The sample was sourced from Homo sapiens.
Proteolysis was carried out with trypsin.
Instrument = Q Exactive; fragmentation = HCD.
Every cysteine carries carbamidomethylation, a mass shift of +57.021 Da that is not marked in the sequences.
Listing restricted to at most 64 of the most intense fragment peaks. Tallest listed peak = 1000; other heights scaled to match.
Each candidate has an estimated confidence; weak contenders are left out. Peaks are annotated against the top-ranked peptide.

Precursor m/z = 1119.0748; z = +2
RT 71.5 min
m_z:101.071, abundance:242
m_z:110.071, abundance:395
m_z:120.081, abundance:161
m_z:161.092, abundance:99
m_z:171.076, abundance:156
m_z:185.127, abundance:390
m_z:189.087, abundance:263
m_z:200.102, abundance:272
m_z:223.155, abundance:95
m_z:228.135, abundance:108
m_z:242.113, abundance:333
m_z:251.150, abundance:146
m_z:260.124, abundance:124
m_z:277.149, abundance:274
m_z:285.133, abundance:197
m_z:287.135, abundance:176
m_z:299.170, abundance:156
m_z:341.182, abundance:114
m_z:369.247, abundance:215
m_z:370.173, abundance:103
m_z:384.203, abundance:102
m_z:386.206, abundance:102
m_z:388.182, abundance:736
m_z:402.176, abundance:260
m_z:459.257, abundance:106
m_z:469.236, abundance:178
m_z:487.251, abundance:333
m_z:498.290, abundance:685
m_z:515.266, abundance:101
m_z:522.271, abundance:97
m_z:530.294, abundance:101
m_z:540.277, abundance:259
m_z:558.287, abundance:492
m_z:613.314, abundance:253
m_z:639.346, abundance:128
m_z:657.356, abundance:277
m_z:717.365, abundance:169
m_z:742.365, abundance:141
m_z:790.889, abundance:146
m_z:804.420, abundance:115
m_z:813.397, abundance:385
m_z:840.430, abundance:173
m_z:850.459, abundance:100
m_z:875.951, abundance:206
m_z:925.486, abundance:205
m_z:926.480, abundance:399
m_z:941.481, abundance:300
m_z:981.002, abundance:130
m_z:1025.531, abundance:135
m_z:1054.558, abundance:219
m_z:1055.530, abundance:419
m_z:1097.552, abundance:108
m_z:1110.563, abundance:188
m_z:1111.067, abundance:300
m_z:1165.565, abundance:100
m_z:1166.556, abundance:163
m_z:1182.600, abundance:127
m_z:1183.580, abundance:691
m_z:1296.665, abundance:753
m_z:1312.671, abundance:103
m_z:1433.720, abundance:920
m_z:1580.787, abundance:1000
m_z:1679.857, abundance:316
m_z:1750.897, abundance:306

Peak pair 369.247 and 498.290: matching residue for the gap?
Taking the difference yields 129.043, in agreement with glutamate (E), residue mass 129.043.

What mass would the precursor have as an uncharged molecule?
2236.135 Da = 2 × (m/z − 1.00728).

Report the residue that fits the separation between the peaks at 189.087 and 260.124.
The two peaks differ by 71.037; this matches alanine (A), residue mass 71.037.

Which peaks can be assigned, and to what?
{"1580.787": "y13", "1433.720": "y12", "1296.665": "y11", "388.182": "b4", "1183.580": "y10", "498.290": "y4", "558.287": "b6", "1055.530": "y9", "926.480": "y8", "110.071": "imm H", "185.127": "y1", "813.397": "y7", "487.251": "b5", "242.113": "b3-H2O", "1679.857": "y14", "1750.897": "y15", "941.481": "b9", "1111.067": "precursor-NH3(2+) iso1", "657.356": "b7", "200.102": "internal AQ", "189.087": "b2", "540.277": "b6-H2O", "613.314": "y5", "101.071": "imm Q", "1054.558": "b10", "369.247": "y3", "875.951": "y15(2+)", "925.486": "y16(2+)", "285.133": "internal FH", "1110.563": "precursor-NH3(2+)", "469.236": "b5-H2O", "287.135": "internal SAQ", "840.430": "y14(2+)", "717.365": "y12(2+)", "1166.556": "y10-NH3", "120.081": "imm F", "171.076": "b2-H2O", "299.170": "internal AQV", "251.150": "internal HL", "742.365": "y6", "981.002": "y17-NH3(2+)", "639.346": "b7-H2O", "260.124": "b3", "804.420": "b8", "228.135": "internal QV", "459.257": "a5", "370.173": "b4-H2O", "386.206": "internal SAQV", "384.203": "internal VFH", "530.294": "a6", "1165.565": "y10-H2O", "161.092": "a2", "223.155": "internal HL-CO"}

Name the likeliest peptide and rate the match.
{"TSAQVAVFHLQEIAEDELAR[Label:13C(6)15N(4)]": "99%"}

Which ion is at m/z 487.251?
The ion b5 accounts for m/z 487.251: the first 5 residues (TSAQV), charge 1+.

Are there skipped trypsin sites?
No site was missed.

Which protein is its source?
Zinc finger protein 512B (ZNF512B, Q96KM6), residues 685 to 704.

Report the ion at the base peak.
Peak m/z 1580.787 -> y13: the last 13 residues (FHLQEIAEDELAR), charge 1+.